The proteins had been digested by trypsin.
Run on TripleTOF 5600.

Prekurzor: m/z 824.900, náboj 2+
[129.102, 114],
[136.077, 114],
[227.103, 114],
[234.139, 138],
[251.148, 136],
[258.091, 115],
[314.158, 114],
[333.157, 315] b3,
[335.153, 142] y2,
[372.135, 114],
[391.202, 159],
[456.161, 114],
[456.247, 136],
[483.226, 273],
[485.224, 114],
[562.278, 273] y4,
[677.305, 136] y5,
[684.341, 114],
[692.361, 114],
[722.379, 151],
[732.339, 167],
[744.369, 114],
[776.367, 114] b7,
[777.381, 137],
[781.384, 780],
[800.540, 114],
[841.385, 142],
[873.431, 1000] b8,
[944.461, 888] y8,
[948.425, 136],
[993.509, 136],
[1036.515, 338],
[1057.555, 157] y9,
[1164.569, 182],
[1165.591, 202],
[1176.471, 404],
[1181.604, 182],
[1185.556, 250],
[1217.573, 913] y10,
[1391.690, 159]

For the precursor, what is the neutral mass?
Applying (m/z − 1.00728) × 2 yields 1647.785 Da.

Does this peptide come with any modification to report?
Yes, the peptide carries carbamidomethylation on C5 and carbamidomethylation on C13.

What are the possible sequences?
GFQVC[Carbamidomethyl]LAPVDVQC[Carbamidomethyl]R
Confidence in the match: 99%